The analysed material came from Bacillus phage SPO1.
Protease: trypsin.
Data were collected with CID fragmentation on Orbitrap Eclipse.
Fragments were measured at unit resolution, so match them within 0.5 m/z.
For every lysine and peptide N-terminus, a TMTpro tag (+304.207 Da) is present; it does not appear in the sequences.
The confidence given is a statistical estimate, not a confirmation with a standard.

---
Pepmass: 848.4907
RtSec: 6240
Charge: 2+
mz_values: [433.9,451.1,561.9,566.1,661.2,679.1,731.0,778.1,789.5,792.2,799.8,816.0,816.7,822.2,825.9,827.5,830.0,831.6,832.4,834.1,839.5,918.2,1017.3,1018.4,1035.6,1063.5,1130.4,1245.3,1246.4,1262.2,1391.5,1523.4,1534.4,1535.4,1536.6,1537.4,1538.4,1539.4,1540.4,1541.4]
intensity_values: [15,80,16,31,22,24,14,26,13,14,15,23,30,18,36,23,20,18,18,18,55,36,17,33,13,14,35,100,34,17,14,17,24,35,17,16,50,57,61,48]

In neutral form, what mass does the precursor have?
With 1.00728 as the proton mass, (m/z − 1.00728) × 2 = 1694.967 Da.

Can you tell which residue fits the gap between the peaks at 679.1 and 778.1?
Spacing 99.0 -> valine (V), residue mass 99.1.

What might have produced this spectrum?
EQVQEVLDK
Probability: 99%
Close rivals: nothing close

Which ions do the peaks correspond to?
451.1 (y1 +K); 566.1 (y2 +D); 679.1 (y3 +L); 778.1 (y4 +V); 433.9 (b1 +E); 661.2 (b3 +QV); 918.2 (b5 +QE); 1017.3 (b6 +V); 1130.4 (b7 +L); 1245.3 (b8 +D); 839.5 (precursor-18^2); 1246.4 (b8+i)